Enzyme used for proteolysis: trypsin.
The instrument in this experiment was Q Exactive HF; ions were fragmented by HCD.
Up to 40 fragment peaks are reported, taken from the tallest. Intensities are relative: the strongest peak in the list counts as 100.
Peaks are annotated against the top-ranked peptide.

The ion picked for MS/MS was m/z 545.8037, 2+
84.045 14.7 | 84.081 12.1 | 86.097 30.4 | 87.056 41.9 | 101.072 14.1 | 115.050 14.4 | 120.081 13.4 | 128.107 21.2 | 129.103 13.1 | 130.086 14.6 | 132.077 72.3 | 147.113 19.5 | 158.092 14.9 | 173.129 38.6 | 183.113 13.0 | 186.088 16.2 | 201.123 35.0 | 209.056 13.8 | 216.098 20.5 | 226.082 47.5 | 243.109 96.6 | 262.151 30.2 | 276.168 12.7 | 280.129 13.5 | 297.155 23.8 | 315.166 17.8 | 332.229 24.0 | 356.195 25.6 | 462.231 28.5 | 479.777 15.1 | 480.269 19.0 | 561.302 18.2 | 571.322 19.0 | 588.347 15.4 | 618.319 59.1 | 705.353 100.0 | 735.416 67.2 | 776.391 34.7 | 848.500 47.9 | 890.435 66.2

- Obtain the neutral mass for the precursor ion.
  Mass (neutral) 1089.593 Da, computed as (m/z − 1.00728) × 2.

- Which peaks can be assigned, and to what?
  b2 243.109, y5 735.416, y6 848.500, b2-NH3 226.082, a1 87.056, immonium L/I 86.097, b3 356.195, y2 332.229, y1 147.113, y7-NH3²⁺ 480.269, y4-NH3 571.322, y4 588.347, immonium Q-NH3 84.045, y1-NH3 130.086, immonium Q 101.072, immonium F 120.081, y1-H2O 129.103, immonium K-NH3 84.081

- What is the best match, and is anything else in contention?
  NQLFQQK(cam)K [0.90]

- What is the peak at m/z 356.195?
  m/z 356.195, ion b3, the first 3 residues (NQL), charge 1+.

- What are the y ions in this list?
  y1, y2, y4, y5 and y6.

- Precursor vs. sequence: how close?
  -0.2 ppm, based on a calculated m/z of 545.8038.

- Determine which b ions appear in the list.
  b2 and b3.